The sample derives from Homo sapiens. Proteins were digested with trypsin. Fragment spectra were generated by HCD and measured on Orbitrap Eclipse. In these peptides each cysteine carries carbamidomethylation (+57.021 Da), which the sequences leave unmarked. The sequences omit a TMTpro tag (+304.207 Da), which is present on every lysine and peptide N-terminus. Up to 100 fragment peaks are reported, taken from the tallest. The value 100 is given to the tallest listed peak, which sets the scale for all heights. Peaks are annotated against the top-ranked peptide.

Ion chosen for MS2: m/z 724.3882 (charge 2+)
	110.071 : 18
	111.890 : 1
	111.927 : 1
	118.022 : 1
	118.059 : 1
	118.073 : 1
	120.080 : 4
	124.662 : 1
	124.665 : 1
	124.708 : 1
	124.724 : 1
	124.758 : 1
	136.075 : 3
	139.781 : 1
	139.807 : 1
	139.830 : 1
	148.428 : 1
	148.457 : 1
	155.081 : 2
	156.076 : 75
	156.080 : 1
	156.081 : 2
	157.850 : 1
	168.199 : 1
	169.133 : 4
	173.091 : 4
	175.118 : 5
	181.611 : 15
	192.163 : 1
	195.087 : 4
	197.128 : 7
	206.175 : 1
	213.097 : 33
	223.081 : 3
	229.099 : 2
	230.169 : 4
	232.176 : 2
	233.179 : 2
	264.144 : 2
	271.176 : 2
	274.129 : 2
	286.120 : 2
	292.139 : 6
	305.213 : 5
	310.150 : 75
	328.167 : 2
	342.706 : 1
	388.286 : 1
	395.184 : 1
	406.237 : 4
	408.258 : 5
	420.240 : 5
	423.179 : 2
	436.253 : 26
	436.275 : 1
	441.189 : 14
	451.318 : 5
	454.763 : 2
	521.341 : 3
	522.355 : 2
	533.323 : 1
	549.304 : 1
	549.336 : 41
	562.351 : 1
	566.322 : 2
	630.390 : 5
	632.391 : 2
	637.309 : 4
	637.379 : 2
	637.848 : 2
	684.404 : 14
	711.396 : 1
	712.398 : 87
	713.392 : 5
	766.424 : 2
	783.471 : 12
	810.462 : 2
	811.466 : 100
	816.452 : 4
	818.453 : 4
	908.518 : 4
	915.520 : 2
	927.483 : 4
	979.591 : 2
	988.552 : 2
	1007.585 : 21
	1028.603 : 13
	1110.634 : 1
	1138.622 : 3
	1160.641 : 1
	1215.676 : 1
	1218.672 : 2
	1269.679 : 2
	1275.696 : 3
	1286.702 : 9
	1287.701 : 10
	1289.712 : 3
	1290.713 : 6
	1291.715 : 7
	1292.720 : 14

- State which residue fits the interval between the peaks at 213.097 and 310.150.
  The step is 97.053; proline (P) has residue mass 97.053 and matches it.

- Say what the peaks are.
  156.08,y1
213.10,y2
310.15,y3
441.19,y4
637.31,y6
436.25,b1
549.34,b2
712.40,b3
811.47,b4
908.52,b5
1007.59,b6
1138.62,b7
195.09,y2-H2O
292.14,y3-H2O
423.18,y4-H2O
408.26,a1
521.34,a2
684.40,a3
783.47,a4
979.59,a6
1110.63,a7
155.08,PG internal
169.13,VP-CO internal
197.13,VP internal
229.10,MP internal
286.12,MPG internal
328.17,PVM internal
110.07,imm(H)
136.08,imm(Y)
305.21,cleaved tag

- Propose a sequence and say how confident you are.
  MLYVPVMPGH, very high, 99%

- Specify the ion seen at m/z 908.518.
  m/z: 908.518 | Ion: b5 | Description: the first 5 residues (MLYVP), charge 1+

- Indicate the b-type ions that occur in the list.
  b1, b2, b3, b4, b5, b6 and b7.

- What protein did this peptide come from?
  Ubiquitin-like modifier-activating enzyme 6 (UBA6, A0AVT1), residues 992 to 1001.